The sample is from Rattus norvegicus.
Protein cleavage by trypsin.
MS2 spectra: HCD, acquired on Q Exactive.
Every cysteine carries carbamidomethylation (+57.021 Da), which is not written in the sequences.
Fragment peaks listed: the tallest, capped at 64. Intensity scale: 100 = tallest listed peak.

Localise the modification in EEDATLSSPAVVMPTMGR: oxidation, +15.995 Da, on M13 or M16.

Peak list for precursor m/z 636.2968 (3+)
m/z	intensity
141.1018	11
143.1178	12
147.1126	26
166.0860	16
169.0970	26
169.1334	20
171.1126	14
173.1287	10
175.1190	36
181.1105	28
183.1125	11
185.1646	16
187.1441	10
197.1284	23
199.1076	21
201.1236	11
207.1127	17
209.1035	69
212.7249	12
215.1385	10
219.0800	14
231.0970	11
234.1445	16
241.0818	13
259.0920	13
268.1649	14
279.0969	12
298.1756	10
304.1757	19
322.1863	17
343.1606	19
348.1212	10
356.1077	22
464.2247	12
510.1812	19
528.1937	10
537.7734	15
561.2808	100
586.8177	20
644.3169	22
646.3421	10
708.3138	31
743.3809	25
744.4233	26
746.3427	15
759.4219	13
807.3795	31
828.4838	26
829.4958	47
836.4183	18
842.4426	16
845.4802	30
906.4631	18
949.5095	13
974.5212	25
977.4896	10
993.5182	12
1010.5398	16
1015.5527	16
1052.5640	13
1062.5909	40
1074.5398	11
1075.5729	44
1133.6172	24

The modified residue is M13: EEDATLSSPAVVM[+15.9949]PTMGR. M13, not M16, is consistent with y4 at 464.2247 and y5 at 561.2808.

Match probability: 90%
Annotated peaks: y1 175.1190 | y4 464.2247 | y5 561.2808 | y6 708.3138 | y7 807.3795 | y9 977.4896 | y10 1074.5398 | y10^2 537.7734 | b2 259.0920 | y6-64 644.3169 | y7-64 743.3809 | y10-64 1010.5398 | b2-18 241.0818 | b3-18 356.1077 | b5-18 528.1937 | a2 231.0970 | int(PAV) 268.1649 | int(SSPA) 343.1606